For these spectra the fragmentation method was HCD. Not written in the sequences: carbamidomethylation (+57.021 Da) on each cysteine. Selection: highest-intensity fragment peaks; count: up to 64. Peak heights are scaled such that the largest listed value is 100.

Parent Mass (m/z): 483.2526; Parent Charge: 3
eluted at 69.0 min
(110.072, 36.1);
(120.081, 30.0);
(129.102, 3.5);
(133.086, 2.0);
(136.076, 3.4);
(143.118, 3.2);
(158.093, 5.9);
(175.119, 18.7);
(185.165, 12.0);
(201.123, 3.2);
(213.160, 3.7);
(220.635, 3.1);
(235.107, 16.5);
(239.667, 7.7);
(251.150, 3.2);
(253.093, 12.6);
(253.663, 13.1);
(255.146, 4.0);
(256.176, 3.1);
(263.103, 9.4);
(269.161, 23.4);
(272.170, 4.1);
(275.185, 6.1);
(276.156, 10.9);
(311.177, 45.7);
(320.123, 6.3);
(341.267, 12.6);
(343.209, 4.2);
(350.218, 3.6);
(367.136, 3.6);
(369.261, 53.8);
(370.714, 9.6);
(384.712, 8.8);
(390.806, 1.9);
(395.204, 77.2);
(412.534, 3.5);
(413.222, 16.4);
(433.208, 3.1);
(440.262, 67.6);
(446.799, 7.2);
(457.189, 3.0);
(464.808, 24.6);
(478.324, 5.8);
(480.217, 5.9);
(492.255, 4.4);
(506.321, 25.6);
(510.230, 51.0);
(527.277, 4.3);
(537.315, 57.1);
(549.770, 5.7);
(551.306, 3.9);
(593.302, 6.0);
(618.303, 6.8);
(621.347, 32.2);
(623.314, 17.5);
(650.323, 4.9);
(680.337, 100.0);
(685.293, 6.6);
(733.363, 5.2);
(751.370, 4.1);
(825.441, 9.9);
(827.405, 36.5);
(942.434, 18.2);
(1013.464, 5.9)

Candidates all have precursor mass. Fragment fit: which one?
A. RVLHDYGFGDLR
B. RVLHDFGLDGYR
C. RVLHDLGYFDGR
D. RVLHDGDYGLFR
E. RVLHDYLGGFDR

Answer: B
Counting the matched b and y ions gives 9 for A, 17 for B, 10 for C, 10 for D and 9 for E.

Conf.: 99%
Fragment matches: 110.072 = imm. H | 120.081 = b(2)-NH3(2+) | 136.076 = imm. Y | 158.093 = y(1)-NH3 | 175.119 = y(1) | 185.165 = internal VL-CO | 213.160 = internal VL | 235.107 = internal DF-CO | 251.150 = internal LH | 253.093 = internal HD | 253.663 = b(4)(2+) | 256.176 = b(2) | 263.103 = internal DF | 311.177 = b(5)(2+) | 320.123 = internal DFG | 341.267 = a(3) | 350.218 = internal VLH | 369.261 = b(3) | 384.712 = b(6)(2+) | 395.204 = y(3) | 413.222 = b(7)(2+) | 433.208 = internal DFGL | 478.324 = a(4) | 506.321 = b(4) | 510.230 = y(4) | 527.277 = b(9)(2+) | 621.347 = b(5) | 623.314 = y(5) | 680.337 = y(6) | 825.441 = b(7) | 827.405 = y(7) | 942.434 = y(8)